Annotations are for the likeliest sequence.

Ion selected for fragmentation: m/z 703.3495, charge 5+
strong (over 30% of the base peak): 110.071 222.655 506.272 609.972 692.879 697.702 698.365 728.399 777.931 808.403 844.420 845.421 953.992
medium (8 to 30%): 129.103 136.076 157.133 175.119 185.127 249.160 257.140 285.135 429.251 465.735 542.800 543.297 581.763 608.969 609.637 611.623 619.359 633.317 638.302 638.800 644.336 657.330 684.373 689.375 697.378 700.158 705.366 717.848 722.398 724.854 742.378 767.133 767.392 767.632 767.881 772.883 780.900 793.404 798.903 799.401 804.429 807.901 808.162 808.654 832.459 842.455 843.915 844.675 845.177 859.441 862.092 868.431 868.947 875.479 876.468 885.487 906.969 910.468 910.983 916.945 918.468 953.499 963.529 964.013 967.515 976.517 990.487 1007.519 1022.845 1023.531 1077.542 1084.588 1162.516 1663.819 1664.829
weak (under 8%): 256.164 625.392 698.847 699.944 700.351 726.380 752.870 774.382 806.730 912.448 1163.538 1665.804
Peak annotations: {"110.071": "imm H", "136.076": "imm Y", "175.119": "y1", "257.140": "a2", "285.135": "b2", "465.735": "y7++", "506.272": "y4", "609.637": "b14+++", "609.972": "b14+++ isotope", "619.359": "y5", "633.317": "b15+++", "699.944": "precursor-NH3^5", "772.883": "y13++", "780.900": "b12++", "793.404": "y6", "799.401": "y14-H2O++", "808.403": "y14++", "843.915": "y15++", "844.420": "y15++ isotope", "845.421": "b13++", "912.448": "y16++", "1077.542": "y8"}
Top candidate: HFYPYQVNRELLEHAASGHSVFHC(pam)LPAYR (weak, 40%)
Measured neutral mass: 3511.711 Da

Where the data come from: The sample was taken from Akkermansia muciniphila ATCC BAA-835. Proteins were cut into peptides with trypsin. MS instrument: Orbitrap Exploris 480 | fragmentation: HCD.